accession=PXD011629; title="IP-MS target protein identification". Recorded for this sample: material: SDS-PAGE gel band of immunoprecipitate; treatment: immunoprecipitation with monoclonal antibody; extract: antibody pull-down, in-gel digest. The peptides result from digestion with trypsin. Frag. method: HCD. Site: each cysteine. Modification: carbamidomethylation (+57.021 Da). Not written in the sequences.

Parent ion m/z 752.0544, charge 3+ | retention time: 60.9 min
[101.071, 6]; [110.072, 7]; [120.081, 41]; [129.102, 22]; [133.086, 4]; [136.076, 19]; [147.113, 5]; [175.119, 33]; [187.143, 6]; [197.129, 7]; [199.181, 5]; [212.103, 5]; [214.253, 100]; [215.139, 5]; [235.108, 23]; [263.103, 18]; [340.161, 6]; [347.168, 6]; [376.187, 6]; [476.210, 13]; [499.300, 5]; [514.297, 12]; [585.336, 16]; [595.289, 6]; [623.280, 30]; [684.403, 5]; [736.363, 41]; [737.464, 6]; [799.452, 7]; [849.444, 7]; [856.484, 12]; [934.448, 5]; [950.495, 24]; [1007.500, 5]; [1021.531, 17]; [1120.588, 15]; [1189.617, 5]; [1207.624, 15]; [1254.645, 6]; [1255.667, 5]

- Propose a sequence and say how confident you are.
  FKGFDPNQLSVATLLFEGDR
Probability: 99%

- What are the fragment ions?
  immonium Q	101.07
immonium F	120.08
y1	175.12
internal TL-CO	187.14
internal TL-H2O	197.13
internal PN	212.10
internal TL	215.14
internal FD-CO	235.11
internal FD	263.10
internal PNQ	340.16
y3	347.17
y4	476.21
b5	595.29
y5	623.28
y6	736.36
y7	849.44
b8	934.45
y8	950.50
y9	1021.53
y10	1120.59
y11-H2O	1189.62
y11	1207.62

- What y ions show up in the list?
  y1, y3, y4, y5, y6, y7, y8, y9, y10 and y11.

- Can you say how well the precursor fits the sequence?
  The expected m/z is 752.0549, making the error -0.7 ppm.

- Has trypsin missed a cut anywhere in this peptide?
  1 altogether: after K2.

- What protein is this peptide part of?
  Alkyldihydroxyacetonephosphate synthase, peroxisomal (AGPS, O00116, Homo sapiens), residues 455 to 474.